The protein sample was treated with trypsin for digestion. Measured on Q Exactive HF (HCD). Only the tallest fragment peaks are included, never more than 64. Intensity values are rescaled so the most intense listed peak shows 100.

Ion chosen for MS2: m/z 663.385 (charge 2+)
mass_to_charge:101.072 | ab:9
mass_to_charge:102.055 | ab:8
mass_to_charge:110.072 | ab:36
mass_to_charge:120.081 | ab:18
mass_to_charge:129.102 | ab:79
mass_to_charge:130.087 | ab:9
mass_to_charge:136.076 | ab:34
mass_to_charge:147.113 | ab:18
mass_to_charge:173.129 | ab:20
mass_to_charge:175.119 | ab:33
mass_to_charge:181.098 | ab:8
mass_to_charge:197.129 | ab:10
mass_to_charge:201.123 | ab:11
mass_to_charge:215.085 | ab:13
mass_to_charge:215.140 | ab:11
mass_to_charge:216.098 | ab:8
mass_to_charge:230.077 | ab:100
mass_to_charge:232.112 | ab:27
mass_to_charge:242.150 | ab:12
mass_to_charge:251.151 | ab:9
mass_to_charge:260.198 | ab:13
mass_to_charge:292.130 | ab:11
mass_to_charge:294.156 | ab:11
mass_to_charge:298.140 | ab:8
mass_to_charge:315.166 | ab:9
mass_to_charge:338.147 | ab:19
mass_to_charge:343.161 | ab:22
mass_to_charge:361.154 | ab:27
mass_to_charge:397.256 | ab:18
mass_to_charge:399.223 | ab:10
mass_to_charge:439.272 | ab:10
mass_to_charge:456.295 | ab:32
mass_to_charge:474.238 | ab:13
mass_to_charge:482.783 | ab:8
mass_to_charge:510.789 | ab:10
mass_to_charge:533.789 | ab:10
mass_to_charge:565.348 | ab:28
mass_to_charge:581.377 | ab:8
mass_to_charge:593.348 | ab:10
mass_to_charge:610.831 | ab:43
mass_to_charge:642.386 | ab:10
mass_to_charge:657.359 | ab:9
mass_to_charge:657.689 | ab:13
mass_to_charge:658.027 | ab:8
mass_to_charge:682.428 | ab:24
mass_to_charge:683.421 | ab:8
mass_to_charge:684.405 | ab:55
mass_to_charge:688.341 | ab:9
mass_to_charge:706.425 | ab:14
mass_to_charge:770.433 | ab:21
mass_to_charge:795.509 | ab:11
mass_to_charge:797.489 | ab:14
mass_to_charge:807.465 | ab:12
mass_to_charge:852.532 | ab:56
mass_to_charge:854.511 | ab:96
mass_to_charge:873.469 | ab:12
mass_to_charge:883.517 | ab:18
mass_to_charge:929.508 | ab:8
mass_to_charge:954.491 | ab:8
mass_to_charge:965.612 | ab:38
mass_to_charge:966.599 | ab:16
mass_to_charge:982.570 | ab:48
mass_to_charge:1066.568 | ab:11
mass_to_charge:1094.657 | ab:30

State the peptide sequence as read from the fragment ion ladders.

The precursor ion (m/z 663.385, charge 2+) has a neutral mass of 1324.755 Da.

y ladder (C-terminus first), start = water + proton (19.018):
y1 147.113: +128.095 = K
y2 260.198: +113.085 = L/I
y3 397.256: +137.058 = H
y5 581.377: +184.121 = perhaps A + L/I (order unknown)
y6 682.428: +101.051 = T
y7 795.509: +113.081 = L/I
y8 852.532: +57.023 = G
y9 965.612: +113.080 = L/I
y10 1094.657: +129.045 = E
From the end of the y ladder to the whole peptide (MH+): 231.11 = an unassigned stretch

Take a proton (1.007) as the start and read the b series from the N-terminus:
b(n) 232.112: +231.105 = an unassigned stretch
b(n) 361.154: +129.042 = E
b(n) 474.238: +113.084 = L/I
b(n) 929.508: +455.270 = an unassigned stretch
b(n) 1066.568: +137.060 = H
Mass difference, last b ion to MH+ minus H2O: 241.18 = perhaps K + L/I (order unknown)

So far the sequence reads <gap 231.105>ELGLT<gap 184.121>HLK, with masses in place of the unread parts. L stands for leucine or isoleucine, which have the same mass.

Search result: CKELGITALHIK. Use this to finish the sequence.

CK weighs 231.104, for the gap of 231.105.
AL weighs 184.121, for the gap of 184.121.
Total: 1324.754 Da calculated, 1324.755 Da from the precursor.

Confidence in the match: 99%
Ion assignments:
y1	147.113
y2	260.198
y3	397.256
y5	581.377
y6	682.428
y7	795.509
y8	852.532
y9	965.612
y10	1094.657
b2	232.112
b3	361.154
b4	474.238
b9	929.508
b10	1066.568
b10^2	533.789
y1-H2O	129.102
y1-NH3	130.087
b2-NH3	215.085
immonium E	102.055
immonium H	110.072